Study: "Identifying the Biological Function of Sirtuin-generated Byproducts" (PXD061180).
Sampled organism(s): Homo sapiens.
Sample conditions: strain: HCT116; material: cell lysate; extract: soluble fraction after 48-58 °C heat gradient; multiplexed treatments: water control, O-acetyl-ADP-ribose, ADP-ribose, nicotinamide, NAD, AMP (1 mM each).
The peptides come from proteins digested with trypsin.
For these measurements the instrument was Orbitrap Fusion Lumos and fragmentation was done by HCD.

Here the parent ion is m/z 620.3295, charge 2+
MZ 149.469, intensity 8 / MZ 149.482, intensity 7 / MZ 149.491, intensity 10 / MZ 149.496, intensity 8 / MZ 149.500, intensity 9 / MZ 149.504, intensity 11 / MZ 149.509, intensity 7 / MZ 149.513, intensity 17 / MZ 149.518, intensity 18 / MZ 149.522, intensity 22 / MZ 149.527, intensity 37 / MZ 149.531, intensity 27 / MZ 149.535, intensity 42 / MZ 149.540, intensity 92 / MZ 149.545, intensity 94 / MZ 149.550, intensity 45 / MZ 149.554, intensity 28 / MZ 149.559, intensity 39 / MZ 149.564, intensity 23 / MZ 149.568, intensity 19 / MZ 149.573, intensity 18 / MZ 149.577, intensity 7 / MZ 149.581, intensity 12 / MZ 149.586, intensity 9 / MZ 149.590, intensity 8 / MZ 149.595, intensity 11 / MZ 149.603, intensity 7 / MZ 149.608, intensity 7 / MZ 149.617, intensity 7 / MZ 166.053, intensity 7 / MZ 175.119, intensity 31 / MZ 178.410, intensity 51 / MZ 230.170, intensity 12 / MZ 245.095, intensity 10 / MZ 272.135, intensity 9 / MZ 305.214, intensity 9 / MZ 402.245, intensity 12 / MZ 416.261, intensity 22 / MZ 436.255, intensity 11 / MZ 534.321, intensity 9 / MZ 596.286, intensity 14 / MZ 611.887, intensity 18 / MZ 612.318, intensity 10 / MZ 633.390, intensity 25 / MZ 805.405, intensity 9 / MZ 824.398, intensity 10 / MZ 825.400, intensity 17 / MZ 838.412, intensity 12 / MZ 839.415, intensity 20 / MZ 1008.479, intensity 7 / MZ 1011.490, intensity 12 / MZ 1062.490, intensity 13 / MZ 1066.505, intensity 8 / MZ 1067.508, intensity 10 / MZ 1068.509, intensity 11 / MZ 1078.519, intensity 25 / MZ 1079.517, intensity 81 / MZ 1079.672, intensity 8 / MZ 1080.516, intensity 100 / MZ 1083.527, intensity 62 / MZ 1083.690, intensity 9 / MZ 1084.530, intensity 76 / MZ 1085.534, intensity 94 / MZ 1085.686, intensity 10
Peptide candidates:
#1 [+304.2071]-MC[+57.0215]IDIQR [0.85]
Share of listed intensity explained: 6%
Taxon: Homo sapiens
Ions assigned: 175.119 is y1+, 416.261 is y3+, 436.255 is b1+, 596.286 is b2+, 824.398 is b4+, 305.214 is whole tag